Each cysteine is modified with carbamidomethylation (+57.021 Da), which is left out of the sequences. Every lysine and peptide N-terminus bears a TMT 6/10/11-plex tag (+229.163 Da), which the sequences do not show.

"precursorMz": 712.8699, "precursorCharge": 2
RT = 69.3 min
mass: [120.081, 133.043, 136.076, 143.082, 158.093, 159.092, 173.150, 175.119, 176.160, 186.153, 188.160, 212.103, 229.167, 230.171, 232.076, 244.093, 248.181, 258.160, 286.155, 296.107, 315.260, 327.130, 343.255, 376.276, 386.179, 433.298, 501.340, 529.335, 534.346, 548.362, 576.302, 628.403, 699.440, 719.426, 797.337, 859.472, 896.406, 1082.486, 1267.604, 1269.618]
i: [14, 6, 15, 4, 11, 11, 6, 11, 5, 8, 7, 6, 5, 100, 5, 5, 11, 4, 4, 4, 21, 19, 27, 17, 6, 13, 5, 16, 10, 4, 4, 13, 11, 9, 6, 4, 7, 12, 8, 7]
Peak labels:
ion	m/z
y1 +R	175.12
y7	797.34
y8 +V	896.41
y9 +W	1082.49
b1 +L	343.26
b2 +W	529.34
b3 +V	628.40
b4 +A	699.44
b5 +C	859.47
y1-NH3	158.09
y4-NH3	386.18
a1	315.26
a2	501.34
C(cam) immonium	133.04
Y immonium	136.08
W immonium	159.09
whole tag	230.17
Best match: LWVACYNGGR
Confidence in the match: firm
Mods: only the fixed ones
Theoretical neutral mass: 1423.7233 Da
Precursor error: +1.3 ppm
Bonds covered: 6 of 9
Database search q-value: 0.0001
Protein's organism: Mus musculus
Precursor neutral mass: 1423.725 Da
Residues whose order the peaks leave open: Y6-G9

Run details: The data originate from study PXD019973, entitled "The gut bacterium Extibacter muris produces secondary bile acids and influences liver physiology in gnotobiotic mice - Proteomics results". Sample from Mus musculus. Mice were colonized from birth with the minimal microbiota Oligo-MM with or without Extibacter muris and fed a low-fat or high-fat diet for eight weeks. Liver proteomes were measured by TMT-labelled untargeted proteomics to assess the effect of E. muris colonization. Conditions of this sample: material: liver. Protease: trypsin. For these measurements the instrument was Q Exactive HF.